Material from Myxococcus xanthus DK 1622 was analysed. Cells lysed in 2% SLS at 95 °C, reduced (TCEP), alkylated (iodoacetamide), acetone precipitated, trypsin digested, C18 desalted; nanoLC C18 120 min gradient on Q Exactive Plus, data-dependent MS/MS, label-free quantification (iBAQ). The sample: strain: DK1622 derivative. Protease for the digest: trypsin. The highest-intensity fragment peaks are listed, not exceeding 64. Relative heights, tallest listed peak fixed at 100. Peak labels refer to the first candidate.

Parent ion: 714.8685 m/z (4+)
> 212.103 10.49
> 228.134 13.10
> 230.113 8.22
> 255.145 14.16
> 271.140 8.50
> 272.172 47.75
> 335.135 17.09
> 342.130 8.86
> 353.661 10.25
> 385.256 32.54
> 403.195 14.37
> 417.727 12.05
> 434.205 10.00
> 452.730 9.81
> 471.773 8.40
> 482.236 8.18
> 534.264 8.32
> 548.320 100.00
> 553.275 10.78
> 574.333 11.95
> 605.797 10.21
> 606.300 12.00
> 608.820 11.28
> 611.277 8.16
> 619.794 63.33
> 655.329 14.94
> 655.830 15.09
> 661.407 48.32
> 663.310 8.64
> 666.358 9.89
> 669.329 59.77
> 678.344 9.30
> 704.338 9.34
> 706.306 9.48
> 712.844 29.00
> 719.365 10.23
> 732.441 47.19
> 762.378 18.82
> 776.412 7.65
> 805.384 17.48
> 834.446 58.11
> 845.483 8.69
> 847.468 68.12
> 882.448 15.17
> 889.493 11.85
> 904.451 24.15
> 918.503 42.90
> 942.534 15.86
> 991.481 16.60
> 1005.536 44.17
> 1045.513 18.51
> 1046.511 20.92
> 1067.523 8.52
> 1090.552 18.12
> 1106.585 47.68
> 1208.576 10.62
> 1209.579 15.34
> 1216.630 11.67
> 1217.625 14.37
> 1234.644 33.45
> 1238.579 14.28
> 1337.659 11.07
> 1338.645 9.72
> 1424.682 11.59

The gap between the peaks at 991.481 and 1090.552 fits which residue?
Between the peaks lies a gap of 99.071, matching valine (V), for which the residue mass is 99.068.

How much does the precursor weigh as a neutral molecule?
The value is 2855.445 Da, the product of (m/z − 1.00728) and 4.

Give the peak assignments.
272.172 -> y2 +PR | 385.256 -> y3 +L | 548.320 -> y4 +Y | 661.407 -> y5 +I | 732.441 -> y6 +A | 847.468 -> y7 +D | 918.503 -> y8 +A | 1005.536 -> y9 +S | 1106.585 -> y10 +T | 1234.644 -> y11 +Q | 991.481 -> b9 | 1090.552 -> b10 +V | 1424.682 -> b13 +YGN | 712.844 -> b13 2+ | 762.378 -> b14 2+ +V | 255.145 -> y2-NH3 | 1216.630 -> y11-H2O | 1217.625 -> y11-NH3 | 608.820 -> y11-H2O 2+ | 212.103 -> internal-QT-H2O | 228.134 -> internal-VQ | 230.113 -> internal-QT | 271.140 -> internal-GNV | 335.135 -> internal-YGN | 342.130 -> internal-PED | 434.205 -> internal-VYGN

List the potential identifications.
VSPEDVQHVVYGNVVQTSADAIYLPR (prob. 99%)

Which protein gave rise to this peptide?
Beta-ketothiolase (bktB, Q1D003), residues 49 to 74.

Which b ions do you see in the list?
b9, b10, b13 and b14.